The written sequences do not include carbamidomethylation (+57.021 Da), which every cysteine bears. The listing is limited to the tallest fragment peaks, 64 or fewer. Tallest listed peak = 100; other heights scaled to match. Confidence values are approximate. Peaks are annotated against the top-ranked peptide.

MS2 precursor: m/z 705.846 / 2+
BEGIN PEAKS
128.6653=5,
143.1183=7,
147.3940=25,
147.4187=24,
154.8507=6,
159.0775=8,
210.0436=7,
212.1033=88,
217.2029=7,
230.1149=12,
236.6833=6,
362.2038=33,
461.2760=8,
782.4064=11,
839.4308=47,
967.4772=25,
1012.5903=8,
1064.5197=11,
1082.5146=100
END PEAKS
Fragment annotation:
mz,ion
362.20,y4
461.28,y5
782.41,y8
839.43,y9
967.48,y10
1082.51,y11
159.08,b2
230.11,b3
212.10,b3-H2O
Assignment: ASAVDQGSSFVGSAK (prob. 0.99)
Chemical formula: C59H95N17O23
Monoisotopic mass: 1409.6787 Da
Protein: Perilipin-4-like isoform X1 (LOC113502218, A0A7E5WFK9)
Position in protein: 379-393
Precursor neutral mass: 1409.677 Da

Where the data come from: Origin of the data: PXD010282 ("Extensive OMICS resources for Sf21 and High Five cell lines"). Species in the dataset: Spodoptera frugiperda and Trichoplusia ni. The digesting enzyme was trypsin. The peak lists were processed by MaxQuant, which moves fragments of known charge to their 1+ m/z.